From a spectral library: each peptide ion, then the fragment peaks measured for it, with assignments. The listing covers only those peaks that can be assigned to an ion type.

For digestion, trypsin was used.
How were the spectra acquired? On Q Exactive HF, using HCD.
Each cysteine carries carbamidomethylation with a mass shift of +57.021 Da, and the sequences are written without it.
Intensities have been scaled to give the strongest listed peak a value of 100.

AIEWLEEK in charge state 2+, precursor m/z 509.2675
```
157.134 100.0 a2
833.405 42.3 y6
185.129 23.7 b2
518.283 21.6 y4
129.103 21.6 y1-H2O
704.358 18.9 y5
147.114 16.9 y1
276.158 16.3 y2
387.188 16.2 y3-H2O
405.200 14.6 y3
258.145 11.5 y2-H2O
316.130 11.4 internal EW
815.392 9.8 y6-H2O
130.087 7.4 y1-NH3
429.214 7.2 internal IEW
159.092 6.3 immonium W
298.119 6.2 internal EW-H2O
411.204 5.5 internal IEW-H2O
558.255 5.0 internal EWLE
288.136 4.2 internal EW-CO
272.177 4.0 internal WL-CO
259.093 3.4 internal EE
300.170 3.2 internal WL
372.175 3.1 internal LEE
```
How sure: confident

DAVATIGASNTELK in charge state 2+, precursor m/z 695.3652
```
819.422 100.0 y8
286.140 63.2 b3
129.103 54.8 y1-H2O
187.072 54.4 b2
159.077 38.6 a2
932.507 36.9 y9
1033.556 34.1 y10
440.216 32.3 b5-H2O
1104.589 31.3 y11
147.114 29.9 y1
691.367 24.3 y6
762.396 20.7 y7
258.144 15.4 a3
357.178 13.9 b4
458.223 13.4 b5
130.086 12.2 y1-NH3
```
How sure: confident

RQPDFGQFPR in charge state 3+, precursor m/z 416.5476
```
120.081 100.0 immonium F
497.245 81.7 b4
175.119 73.5 y1
285.167 41.4 b2
604.321 39.9 y5
419.240 38.6 y3
272.171 31.7 y2
255.149 19.4 y2-NH3
547.300 17.0 y4
530.273 13.9 y4-NH3
587.294 13.5 y5-NH3
644.315 12.1 b5
751.398 11.4 y6
```
How sure: confident

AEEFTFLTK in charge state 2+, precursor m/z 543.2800
```
173.093 100.0 a2
201.087 55.2 b2
885.473 37.5 y7
756.428 28.6 y6
248.161 26.8 y2
609.361 25.7 y5
120.081 25.5 immonium F
361.246 19.1 y3
508.314 17.7 y4
129.103 16.9 y1-H2O
249.124 15.9 internal FT
147.114 15.4 y1
231.115 11.5 internal FT-H2O
867.460 10.4 y7-H2O
130.087 7.8 y1-NH3
330.130 6.8 b3
221.129 5.4 internal FT-CO
230.150 4.5 y2-H2O
1014.522 4.3 y8
996.505 3.9 y8-H2O
```
How sure: confident

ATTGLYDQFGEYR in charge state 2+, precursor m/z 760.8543
```
1077.463 100.0 y8
914.402 60.9 y7
799.373 45.6 y6
1247.572 39.4 y10
175.120 30.4 y1
136.077 28.2 immonium Y
671.315 24.3 y5
143.119 23.9 internal GL-CO
254.150 21.7 internal TGL-H2O
1190.549 21.4 y9
524.247 20.3 y4
159.076 18.9 internal TG
1348.613 18.7 y11
272.161 17.2 internal TGL
338.184 16.9 y2
313.151 16.0 b4-H2O
155.083 14.7 b2-H2O
173.093 14.3 b2
782.355 13.7 y6-NH3
256.129 12.3 b3-H2O
120.081 11.3 immonium F
145.099 10.6 a2
331.164 10.5 b4
426.235 9.0 b5-H2O
242.116 6.6 internal TTG-H2O
467.227 6.4 y3
171.113 6.2 internal GL
260.125 5.6 internal TTG
```
How sure: confident

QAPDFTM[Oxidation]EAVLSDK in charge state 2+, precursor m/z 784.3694
```
213.087 100.0 internal PD
684.823 84.5 y12^2
172.108 84.0 a2
349.173 66.9 y3
182.092 57.2 b2-H2O
1368.635 55.4 y12
462.258 51.8 y4
147.113 43.7 y1
129.103 43.5 y1-H2O
1304.644 43.0 y12-CH4SO
1009.484 41.0 y9
200.103 38.8 b2
120.082 38.4 immonium F
908.438 32.2 y8
945.491 30.8 y9-CH4SO
185.092 30.6 internal PD-CO
262.140 29.1 y2
1271.589 27.1 y11
761.408 27.1 y7
1156.559 26.2 y10
561.327 24.4 y5
143.119 22.3 internal AV-CO
360.156 22.0 internal PDF
395.159 21.7 b4-NH3
844.443 21.4 y8-CH4SO
632.361 20.8 y6
130.087 16.1 y1-NH3
675.821 15.3 y12-H2O^2
652.822 14.0 y12-CH4SO^2
183.077 12.9 b2-NH3
201.125 12.9 internal LS
171.113 12.9 internal AV
394.175 12.8 b4-H2O
```
How sure: confident